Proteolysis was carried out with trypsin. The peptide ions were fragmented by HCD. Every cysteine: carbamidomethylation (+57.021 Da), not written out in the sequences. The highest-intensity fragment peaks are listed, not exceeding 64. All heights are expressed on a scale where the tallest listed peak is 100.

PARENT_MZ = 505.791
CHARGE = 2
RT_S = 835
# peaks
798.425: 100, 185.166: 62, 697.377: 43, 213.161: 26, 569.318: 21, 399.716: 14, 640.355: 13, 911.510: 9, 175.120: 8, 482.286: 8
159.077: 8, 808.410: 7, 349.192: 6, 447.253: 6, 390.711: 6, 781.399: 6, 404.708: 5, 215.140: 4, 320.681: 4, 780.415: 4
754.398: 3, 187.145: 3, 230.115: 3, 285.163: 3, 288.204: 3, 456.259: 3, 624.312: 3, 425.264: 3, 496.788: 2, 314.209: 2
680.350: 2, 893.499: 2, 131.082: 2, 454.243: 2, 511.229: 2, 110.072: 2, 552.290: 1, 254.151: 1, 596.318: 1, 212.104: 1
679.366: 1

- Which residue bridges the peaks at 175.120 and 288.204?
  The residue mass of leucine or isoleucine (L/I) is 113.084, which matches the gap of 113.084.

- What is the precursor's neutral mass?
  The neutral mass is 1009.567 Da, from (m/z − 1.00728) × 2.

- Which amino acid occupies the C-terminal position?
  Arginine, symbol R.

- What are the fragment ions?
  798.425  y8
185.166  a2
697.377  y7
213.161  b2
569.318  y5
399.716  y8 2+
640.355  y6
911.510  y9
175.120  y1
482.286  y4
159.077  int. TG
349.192  y7 2+
447.253  y9-H2O 2+
390.711  y8-H2O 2+
781.399  y8-NH3
215.140  int. LT
320.681  y6 2+
780.415  y8-H2O
187.145  int. LT-CO
230.115  int. TGA
285.163  y5 2+
288.204  y2
456.259  y9 2+
425.264  y3
496.788  prec-H2O 2+
314.209  b3
680.350  y7-NH3
893.499  y9-H2O
131.082  int. TG-CO
110.072  imm H
552.290  y5-NH3
212.104  int. TGA-H2O
679.366  y7-H2O

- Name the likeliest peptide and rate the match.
  VLTGASGHLR (confidence 0.99)